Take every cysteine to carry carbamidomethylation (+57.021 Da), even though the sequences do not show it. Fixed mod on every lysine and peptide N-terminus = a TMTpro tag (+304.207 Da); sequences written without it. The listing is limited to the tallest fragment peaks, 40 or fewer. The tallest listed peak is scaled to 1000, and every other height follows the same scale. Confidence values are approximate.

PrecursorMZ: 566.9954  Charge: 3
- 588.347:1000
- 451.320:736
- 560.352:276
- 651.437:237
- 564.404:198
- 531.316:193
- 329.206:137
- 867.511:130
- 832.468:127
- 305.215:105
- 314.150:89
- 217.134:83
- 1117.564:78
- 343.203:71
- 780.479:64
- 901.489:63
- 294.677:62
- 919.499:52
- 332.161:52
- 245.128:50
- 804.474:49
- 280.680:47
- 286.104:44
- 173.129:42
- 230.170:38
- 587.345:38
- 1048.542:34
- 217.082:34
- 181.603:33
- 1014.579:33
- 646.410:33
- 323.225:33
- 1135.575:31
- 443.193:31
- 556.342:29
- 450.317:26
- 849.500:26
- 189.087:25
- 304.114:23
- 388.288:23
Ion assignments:
451.32 y1
564.40 y2
651.44 y3
780.48 y4
867.51 y5
1014.58 y6
588.35 b2
832.47 b4
919.50 b5
1048.54 b6
1135.58 b7
849.50 y5-H2O
901.49 b5-H2O
1117.56 b7-H2O
560.35 a2
804.47 a4
189.09 int. SE-CO
217.08 int. SE
217.13 int. PF-CO
245.13 int. PF
286.10 int. SES-H2O
304.11 int. SES
314.15 int. PFS-H2O
332.16 int. PFS
305.22 cleaved tag
Peptide matches: {"PWPFSESIK": "99%"}
Formula: C69[13C]14H125N13[15N]4O20 | Matched intensity: 81% | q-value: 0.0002 | Source protein: Autophagy-related protein 2 homolog B (Atg2b, Q80XK6) | Protein's organism: Mus musculus | Observed mass: 1697.964 Da | Order not shown by the fragments: P1-W2

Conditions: Sample: Mus musculus. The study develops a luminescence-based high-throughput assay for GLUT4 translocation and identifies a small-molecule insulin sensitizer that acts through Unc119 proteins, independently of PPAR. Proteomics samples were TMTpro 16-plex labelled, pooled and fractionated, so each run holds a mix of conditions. Recorded for this sample: multiplex: pooled TMTpro-16plex channels of mixed experimental conditions. Cleavage enzyme: trypsin. These are HCD spectra acquired on Orbitrap Eclipse.